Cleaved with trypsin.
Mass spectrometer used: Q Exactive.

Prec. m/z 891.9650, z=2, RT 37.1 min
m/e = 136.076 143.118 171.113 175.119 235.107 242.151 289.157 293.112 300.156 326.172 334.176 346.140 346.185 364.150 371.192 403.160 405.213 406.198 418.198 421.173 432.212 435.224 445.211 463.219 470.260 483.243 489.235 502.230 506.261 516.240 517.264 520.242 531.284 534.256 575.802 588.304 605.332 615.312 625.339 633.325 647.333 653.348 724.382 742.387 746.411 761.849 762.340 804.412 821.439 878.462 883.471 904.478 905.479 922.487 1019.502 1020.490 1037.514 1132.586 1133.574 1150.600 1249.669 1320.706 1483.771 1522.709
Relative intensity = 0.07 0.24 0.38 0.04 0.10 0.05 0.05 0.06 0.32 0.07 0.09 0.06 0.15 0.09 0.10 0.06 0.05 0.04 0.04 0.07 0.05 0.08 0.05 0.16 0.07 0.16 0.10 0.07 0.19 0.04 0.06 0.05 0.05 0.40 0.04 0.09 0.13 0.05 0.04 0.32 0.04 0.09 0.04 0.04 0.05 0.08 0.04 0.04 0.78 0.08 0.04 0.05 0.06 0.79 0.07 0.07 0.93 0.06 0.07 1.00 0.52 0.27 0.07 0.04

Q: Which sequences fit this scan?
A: GLEYAVIDTPAGLHGNR, confident

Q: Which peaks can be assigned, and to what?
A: immonium Y (136.076), a2 (143.118), b2 (171.113), y1 (175.119), YA internal (235.107), AGL internal (242.151), EY internal (293.112), b3 (300.156), YAV internal (334.176), EYA-H2O internal (346.140), y3 (346.185), EYA internal (364.150), LEY internal (406.198), a4 (435.224), b4-H2O (445.211), b4 (463.219), y4 (483.243), a5 (506.261), b5 (534.256), y11^2 (575.802), a6 (605.332), b6-H2O (615.312), y12^2 (625.339), b6 (633.325), y6 (653.348), y7 (724.382), y14^2 (742.387), b7 (746.411), y8-NH3 (804.412), y8 (821.439), y9-H2O (904.478), y9 (922.487), y10-H2O (1019.502), y10-NH3 (1020.490), y10 (1037.514), y11-H2O (1132.586), y11-NH3 (1133.574), y11 (1150.600), y12 (1249.669), y13 (1320.706), y14 (1483.771)

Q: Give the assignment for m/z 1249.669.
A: Ion: y12. m/z: 1249.669. Corresponds to the last 12 residues (VIDTPAGLHGNR), charge 1+.